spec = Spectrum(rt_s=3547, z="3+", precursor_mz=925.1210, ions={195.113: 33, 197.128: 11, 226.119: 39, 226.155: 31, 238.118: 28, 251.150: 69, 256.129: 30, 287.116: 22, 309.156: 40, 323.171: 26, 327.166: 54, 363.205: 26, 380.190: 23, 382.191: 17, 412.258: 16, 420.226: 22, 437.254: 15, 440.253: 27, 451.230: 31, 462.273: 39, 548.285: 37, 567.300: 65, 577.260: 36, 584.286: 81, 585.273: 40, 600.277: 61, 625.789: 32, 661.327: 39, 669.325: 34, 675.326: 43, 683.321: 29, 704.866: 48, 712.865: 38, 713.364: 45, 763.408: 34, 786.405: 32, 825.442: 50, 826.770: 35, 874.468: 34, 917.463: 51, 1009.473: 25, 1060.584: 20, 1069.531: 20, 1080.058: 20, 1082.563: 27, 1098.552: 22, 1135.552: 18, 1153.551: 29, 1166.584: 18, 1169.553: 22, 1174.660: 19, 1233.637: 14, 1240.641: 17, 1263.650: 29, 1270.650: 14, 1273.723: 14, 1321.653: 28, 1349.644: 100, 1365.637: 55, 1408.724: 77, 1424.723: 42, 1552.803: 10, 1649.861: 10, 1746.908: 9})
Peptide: LHMAQHYQSGPVPGTAINGTLPLSHM[Oxidation] - 0.65 / LHMAQHYQSGPVP[Oxidation]GTAINGTLPLSHM - 0.15 / LHMAQHYQSGPVPGTAINGTLP[Oxidation]LSHM - 0.05
Positional isomers that this scan does not fully resolve.
Protein match: SRY (sex determining region Y)-box 2 (Sox2, Q60I23)
Position in protein: 294-319
Marked peaks under the best match:
mz,ion
238.118,int(PGT-H2O)
251.150,b2+
256.129,int(PGT)
327.166,int(PGTA)
382.191,b3+
440.253,int(PGTAI)
577.260,b10++
600.277,y5+
625.789,b11++
675.326,b12++
712.865,y14++
713.364,y6+
1009.473,b8+
1098.552,y10+
1270.650,y12+
1321.653,a12+
1349.644,b12+
1424.723,y14+

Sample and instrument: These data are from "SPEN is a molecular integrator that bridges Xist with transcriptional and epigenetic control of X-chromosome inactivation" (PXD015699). Origin (species): Mus musculus. Experimental condition: material: nuclear extract; extract: GFP-trap immunoprecipitate. Enzyme used for proteolysis: trypsin. Fragmentation: HCD; instrument: Q Exactive HF-X.